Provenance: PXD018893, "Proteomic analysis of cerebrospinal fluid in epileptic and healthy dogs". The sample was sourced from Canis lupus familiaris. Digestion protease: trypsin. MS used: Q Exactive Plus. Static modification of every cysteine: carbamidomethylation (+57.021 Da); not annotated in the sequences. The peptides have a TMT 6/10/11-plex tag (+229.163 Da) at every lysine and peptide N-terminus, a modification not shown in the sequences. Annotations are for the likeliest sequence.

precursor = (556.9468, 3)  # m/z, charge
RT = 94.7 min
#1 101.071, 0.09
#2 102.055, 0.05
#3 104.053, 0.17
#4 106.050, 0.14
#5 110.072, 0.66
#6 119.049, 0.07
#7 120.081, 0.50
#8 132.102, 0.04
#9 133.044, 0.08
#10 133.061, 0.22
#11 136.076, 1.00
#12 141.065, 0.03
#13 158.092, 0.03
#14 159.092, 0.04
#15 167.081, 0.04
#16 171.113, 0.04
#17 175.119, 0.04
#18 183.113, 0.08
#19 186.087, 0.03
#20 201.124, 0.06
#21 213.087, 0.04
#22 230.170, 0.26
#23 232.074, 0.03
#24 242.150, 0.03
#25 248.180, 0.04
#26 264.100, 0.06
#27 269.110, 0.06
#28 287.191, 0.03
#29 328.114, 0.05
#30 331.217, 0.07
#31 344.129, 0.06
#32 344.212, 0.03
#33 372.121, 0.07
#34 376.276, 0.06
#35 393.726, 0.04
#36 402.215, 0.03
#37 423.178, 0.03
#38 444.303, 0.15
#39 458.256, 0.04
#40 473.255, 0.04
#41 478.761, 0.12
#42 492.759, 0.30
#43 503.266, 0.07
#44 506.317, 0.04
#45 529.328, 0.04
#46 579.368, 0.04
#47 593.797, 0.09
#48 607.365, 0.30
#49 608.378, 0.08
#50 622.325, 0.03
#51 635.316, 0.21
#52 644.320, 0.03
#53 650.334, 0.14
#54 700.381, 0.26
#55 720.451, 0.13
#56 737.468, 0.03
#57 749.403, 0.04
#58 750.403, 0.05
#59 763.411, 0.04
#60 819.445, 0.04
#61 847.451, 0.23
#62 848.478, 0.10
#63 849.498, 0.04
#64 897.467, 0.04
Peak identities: 101.071: Imm-Q; 104.053: Imm-M; 106.050: y1; 110.072: Imm-H; 120.081: Imm-F; 136.076: Imm-Y; 158.092: int(GQ-CO); 171.113: int(LG); 186.087: int(GQ); 230.170: intact tag; 269.110: y2; 287.191: b1; 492.759: b7++; 593.797: b9++; 635.316: b10-H2O++; 644.320: b10++; 700.381: b5; 847.451: b6
Top candidate: GLGQDFHMATLYS
ID confidence: 99%
Modifications: only the fixed ones
Mass error: +0.3 ppm
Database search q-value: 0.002
Cleavage: one end was not made by the enzyme
Order not shown by the fragments: L2-D5, M8-A9